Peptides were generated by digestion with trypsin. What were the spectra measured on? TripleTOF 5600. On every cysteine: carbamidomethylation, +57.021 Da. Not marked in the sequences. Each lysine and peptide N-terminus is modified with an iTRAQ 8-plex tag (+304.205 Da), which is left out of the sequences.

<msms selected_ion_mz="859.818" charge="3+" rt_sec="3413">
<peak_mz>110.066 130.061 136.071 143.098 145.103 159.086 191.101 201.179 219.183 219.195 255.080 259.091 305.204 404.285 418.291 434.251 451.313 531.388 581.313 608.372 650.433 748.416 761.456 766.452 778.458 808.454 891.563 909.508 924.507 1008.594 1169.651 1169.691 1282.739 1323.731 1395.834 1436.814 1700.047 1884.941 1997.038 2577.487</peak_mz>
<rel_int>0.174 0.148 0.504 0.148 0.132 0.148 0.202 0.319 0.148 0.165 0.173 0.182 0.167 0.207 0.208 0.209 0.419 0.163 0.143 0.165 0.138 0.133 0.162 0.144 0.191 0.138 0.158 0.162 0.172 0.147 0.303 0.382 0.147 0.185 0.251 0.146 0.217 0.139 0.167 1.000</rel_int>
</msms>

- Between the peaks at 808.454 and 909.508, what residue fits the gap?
  The peaks are 101.054 apart, matching threonine (T) with residue mass 101.048.

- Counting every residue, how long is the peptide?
  Residues: 17.

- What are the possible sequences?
  EFLNTVVTDIIHLQAQK - firm

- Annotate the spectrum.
  b1 434.251 | y1 451.313 | b2 581.313 | y4-NH3 761.456 | y4 778.458 | b4 808.454 | y5 891.563 | b5 909.508 | b9 1323.731 | b10 1436.814 | precursor 2577.487